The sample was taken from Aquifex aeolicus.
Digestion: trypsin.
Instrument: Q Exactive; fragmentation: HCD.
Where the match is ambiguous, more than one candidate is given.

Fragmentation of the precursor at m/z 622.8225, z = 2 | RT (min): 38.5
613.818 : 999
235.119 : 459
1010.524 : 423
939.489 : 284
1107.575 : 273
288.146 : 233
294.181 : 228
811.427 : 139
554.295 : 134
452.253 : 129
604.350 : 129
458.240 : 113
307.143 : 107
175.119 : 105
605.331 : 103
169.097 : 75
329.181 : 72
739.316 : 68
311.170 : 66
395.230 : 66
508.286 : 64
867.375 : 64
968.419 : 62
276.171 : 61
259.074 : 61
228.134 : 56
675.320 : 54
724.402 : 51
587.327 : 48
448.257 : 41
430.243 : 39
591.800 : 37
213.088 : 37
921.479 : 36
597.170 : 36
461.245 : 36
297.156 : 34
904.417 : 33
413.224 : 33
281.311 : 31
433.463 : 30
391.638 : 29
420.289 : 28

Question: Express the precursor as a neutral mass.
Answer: 1243.630 Da; that is (m/z − 1.00728) times 2.

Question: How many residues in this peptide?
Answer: Residues: 11.

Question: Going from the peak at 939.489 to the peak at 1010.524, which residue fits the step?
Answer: The peaks are 71.035 apart, matching alanine (A) with residue mass 71.037.

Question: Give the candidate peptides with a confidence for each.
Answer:
* HPAQSTTFTVR: very strong, 99%

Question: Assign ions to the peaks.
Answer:
169.097  internal-PA
175.119  y1+
235.119  b2+
288.146  b3-H2O+
297.156  internal-PAQ
461.245  y8-H2O++
554.295  y10++
613.818  parent-H2O++
724.402  y6+
811.427  y7+
921.479  y8-H2O+
939.489  y8+
1010.524  y9+
1107.575  y10+